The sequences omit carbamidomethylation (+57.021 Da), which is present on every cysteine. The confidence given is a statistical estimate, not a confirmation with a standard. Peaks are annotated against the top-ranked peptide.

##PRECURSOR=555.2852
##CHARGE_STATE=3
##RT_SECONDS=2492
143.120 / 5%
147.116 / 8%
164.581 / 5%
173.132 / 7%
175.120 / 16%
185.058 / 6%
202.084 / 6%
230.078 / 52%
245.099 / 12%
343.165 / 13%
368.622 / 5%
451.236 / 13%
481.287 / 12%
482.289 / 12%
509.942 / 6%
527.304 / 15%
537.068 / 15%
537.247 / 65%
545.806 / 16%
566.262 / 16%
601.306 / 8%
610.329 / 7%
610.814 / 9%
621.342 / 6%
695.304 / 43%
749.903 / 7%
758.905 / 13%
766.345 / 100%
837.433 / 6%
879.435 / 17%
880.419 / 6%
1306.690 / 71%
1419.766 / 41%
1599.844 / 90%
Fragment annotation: y1 at 175.120, y5 at 621.342, y8(2+) at 481.287, y9(2+) at 545.806, y10(2+) at 610.329, y11 at 1306.690, y12 at 1419.766, y13(2+) at 758.905, b2 at 245.099, y13-18(2+) at 749.903
Putative peptide: M(+15.99)PLSEEAIRPYVSR
Confidence in the match: 0.90
Not ruled out: MP(+15.99)LSEEAIRPYVSR (0.10)
Localization is not certain.
Modifications: oxidation on M1
Elemental formula: C72H118N20O23S
Calculated monoisotopic mass: 1662.8399 Da
Bond coverage: 8 of 13
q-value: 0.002
Protein match: Collagen alpha-4(IV) chain (COL4A4, P53420)
Measured neutral mass: 1662.834 Da
Specificity: one end was not made by the enzyme

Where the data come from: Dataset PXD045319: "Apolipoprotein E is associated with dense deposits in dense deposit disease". Species sampled: Homo sapiens. Recorded for this sample: material: laser-microdissected glomeruli (FFPE kidney biopsy); clinical group: C3 glomerulonephritis. Protein cleavage by trypsin.